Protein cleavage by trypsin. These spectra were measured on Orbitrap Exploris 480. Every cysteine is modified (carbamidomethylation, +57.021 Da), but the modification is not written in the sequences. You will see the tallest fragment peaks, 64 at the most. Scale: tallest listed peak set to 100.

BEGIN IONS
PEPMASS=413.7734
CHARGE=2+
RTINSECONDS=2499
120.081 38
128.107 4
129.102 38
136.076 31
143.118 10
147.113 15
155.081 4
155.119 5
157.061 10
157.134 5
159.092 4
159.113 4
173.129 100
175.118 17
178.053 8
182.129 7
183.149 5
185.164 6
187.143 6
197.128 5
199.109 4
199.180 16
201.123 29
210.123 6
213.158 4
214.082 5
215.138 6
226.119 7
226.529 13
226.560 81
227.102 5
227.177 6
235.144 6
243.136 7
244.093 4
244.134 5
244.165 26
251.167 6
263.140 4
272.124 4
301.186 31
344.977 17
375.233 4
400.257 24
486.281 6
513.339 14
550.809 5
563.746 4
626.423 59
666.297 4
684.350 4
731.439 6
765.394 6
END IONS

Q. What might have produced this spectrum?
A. {"TVIIVGPK": "near certain, 99%"}

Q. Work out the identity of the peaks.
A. {"y1-H2O": 129.102, "y1": 147.113, "a2": 173.129, "b2": 201.123, "y2": 244.165, "y3": 301.186, "y4": 400.257, "y5": 513.339, "y6": 626.423}

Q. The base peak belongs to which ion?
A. m/z 173.129, ion a2, the first 2 residues (TV), charge 1+, minus CO.